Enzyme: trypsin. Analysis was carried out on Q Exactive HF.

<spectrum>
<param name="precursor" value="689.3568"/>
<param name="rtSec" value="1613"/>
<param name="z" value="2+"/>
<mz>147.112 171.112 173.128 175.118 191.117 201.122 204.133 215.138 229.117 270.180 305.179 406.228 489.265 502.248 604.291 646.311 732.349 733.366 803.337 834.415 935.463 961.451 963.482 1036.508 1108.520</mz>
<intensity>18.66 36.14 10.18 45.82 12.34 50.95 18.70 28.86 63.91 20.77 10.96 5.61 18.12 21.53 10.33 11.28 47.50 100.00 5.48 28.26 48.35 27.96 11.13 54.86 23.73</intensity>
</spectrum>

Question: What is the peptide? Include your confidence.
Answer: IDITTTPTETTGK, 0.99

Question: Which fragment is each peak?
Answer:
y1	147.11
a2	201.12
y2	204.13
int(IT)	215.14
b2	229.12
y3	305.18
y4	406.23
y7	733.37
y8	834.42
y9	935.46
y10	1036.51

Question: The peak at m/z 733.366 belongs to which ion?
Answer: That's y7 at m/z 733.366, in other words the last 7 residues (PTETTGK), charge 1+.

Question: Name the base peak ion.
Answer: The identity of the m/z 733.366 peak is y7: the last 7 residues (PTETTGK), charge 1+.

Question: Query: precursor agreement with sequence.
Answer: m/z (calc) = 689.3590; error = -3.2 ppm.

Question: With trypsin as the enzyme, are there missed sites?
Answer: Count: 0.